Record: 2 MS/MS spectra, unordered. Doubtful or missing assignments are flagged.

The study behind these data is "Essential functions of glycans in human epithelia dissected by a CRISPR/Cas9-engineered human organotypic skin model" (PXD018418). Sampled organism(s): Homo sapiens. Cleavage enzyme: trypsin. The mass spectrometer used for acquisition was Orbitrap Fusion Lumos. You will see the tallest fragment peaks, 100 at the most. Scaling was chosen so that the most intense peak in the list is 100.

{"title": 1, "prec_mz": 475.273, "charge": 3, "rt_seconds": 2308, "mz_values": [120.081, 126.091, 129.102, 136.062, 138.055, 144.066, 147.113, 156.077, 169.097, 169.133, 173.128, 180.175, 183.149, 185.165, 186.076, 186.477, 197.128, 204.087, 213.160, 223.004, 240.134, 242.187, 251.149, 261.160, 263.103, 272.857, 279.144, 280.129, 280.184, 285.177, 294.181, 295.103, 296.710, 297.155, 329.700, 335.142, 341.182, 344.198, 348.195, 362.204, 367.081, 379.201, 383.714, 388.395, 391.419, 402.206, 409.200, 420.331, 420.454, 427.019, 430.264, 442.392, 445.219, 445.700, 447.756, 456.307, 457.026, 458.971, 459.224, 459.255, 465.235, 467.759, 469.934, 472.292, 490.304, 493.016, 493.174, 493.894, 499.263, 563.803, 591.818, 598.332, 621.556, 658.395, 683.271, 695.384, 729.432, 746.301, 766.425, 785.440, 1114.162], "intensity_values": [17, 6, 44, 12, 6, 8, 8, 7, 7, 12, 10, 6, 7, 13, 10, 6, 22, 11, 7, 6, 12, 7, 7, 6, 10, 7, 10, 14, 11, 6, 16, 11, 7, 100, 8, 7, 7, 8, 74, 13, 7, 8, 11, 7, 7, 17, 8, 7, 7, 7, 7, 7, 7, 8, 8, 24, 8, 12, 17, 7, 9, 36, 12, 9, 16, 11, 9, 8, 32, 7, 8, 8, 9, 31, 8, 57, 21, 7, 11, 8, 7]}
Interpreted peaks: 147.113 y1, 261.160 y2, 362.204 y3, 499.263 y4, 598.332 y5, 695.384 y6, 348.195 y6^2, 766.425 y7, 383.714 y7^2, 467.759 y9^2, 591.818 y11^2, 242.187 b2, 490.304 b4, 294.181 b5^2, 658.395 b6, 329.700 b6^2, 729.432 b7, 129.102 y1-H2O, 472.292 b4-H2O, 285.177 b5-H2O^2, 240.134 int PAA, 341.182 int TPAA, 120.081 immonium F
Peptide: KIFTPAAPVHTNK, near certain, 99%
Intensity explained: 42%
Protein: Putative divalent cation/proton antiporter TMEM165 (TMEM165, Q9HC07)
Neutral mass: 1422.797 Da
Termini: one end was not made by the enzyme

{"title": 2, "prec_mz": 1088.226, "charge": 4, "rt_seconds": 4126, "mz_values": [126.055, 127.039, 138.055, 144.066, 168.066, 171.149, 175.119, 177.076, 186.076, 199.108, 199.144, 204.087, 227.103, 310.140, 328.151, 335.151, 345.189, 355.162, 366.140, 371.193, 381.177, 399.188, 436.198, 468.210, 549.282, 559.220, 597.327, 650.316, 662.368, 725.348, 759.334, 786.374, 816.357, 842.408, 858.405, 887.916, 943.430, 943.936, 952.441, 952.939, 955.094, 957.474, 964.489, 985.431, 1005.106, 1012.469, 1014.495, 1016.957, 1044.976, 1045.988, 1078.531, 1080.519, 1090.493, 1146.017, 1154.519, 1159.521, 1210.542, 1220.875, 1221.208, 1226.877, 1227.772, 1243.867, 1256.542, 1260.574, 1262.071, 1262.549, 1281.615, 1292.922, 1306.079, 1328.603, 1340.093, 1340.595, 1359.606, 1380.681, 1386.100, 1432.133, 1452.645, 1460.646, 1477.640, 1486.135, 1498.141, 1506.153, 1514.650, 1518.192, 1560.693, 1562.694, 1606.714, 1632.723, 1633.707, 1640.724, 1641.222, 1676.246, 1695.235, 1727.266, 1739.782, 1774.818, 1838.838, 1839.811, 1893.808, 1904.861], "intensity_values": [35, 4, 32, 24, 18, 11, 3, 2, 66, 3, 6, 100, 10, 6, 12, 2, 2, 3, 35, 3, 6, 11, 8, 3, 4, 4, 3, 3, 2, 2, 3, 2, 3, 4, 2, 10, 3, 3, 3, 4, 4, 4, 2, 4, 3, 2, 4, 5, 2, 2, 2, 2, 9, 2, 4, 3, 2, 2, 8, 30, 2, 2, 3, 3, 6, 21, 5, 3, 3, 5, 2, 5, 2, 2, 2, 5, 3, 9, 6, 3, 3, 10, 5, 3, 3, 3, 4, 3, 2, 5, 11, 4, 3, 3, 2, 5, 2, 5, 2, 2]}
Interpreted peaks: no ion series assigned
Peptide: unidentified
Neutral mass: 4348.875 Da